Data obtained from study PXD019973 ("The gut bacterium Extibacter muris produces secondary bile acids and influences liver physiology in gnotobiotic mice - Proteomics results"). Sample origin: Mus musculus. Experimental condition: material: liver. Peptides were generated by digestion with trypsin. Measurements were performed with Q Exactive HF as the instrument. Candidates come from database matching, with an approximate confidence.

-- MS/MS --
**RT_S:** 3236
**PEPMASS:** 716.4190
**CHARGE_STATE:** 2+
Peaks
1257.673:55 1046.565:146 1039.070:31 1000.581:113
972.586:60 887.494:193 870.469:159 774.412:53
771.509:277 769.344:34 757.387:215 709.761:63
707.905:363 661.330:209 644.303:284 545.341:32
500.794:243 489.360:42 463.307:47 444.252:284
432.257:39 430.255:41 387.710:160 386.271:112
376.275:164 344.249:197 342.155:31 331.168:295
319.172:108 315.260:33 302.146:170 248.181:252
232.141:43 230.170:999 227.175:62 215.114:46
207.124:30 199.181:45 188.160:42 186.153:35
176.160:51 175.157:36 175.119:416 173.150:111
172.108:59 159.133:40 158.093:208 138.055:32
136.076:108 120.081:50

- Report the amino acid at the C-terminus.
  Arginine, written R.

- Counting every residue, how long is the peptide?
  The peptide has 10 residues.

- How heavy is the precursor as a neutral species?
  In daltons, 1430.823, from (m/z − 1.00728) × 2.

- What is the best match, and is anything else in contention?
  (+229.16)-RC(+57.02)DIIIISGR
Certainty: confident

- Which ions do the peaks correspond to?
  175.119  y1
232.141  y2
319.172  y3
432.257  y4
545.341  y5
771.509  y7
1046.565  y9
386.271  b1
661.330  b3
774.412  b4
887.494  b5
444.252  b5²⁺
1000.581  b6
500.794  b6²⁺
158.093  y1-NH3
215.114  y2-NH3
302.146  y3-NH3
644.303  b3-NH3
757.387  b4-NH3
870.469  b5-NH3
972.586  a6
707.905  precursor-NH3²⁺
199.181  int II-CO
227.175  int II
230.170  intact tag

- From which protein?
  Vigilin (Hdlbp, Q8VDJ3), residues 947 to 956.

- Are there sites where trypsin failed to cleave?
  1, C-terminal to R1.

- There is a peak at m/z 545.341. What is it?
  The peak at m/z 545.341 comes from y5, that is, the last 5 residues (IISGR), charge 1+.

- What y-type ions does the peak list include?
  y1, y2, y3, y4, y5, y7 and y9.